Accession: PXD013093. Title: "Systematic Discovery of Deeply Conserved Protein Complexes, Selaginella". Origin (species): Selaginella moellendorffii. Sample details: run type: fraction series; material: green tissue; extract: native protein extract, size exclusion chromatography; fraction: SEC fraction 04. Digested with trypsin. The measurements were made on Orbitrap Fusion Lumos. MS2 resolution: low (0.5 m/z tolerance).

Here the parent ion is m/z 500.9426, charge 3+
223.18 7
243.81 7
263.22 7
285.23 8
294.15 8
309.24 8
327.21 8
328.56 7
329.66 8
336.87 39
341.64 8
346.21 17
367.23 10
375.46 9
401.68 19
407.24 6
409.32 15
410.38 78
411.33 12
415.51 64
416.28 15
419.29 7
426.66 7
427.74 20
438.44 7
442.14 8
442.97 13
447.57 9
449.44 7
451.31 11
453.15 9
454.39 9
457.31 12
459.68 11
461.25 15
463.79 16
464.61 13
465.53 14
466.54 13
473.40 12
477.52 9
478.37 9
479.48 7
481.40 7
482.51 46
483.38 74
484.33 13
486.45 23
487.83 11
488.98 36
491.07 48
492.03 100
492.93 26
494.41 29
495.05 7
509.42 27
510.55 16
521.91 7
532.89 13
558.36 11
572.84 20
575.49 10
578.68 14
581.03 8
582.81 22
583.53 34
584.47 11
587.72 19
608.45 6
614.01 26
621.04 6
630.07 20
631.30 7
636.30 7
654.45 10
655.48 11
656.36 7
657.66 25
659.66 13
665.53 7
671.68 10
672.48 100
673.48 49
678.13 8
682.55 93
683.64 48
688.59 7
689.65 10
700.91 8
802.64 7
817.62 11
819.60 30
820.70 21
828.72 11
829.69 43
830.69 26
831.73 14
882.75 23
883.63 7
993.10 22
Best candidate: IQVLEVFYYAQK
Conf.: 0.99
Could also be: n/a
Mods: none | Formula: C73H109N15O19 | Theoretical neutral mass: 1499.8024 Da | Intensity explained: 39% | Backbone bonds with an ion: 8 of 11 | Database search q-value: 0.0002
Interpreted peaks:
ion	m/z
y3	346.21
y4	509.42
y5	672.48
y5^2	336.87
y6	819.60
y6^2	410.38
y9^2	581.03
b5	583.53
b6	682.55
b7	829.69
b7^2	415.51
b9^2	578.68
b10^2	614.01
b11^2	678.13
y5-H2O	654.45
y5-NH3	655.48
b6-NH3	665.53
b5 isotope	584.47
y5 isotope	673.48
b6 isotope	683.64
b7 isotope	830.69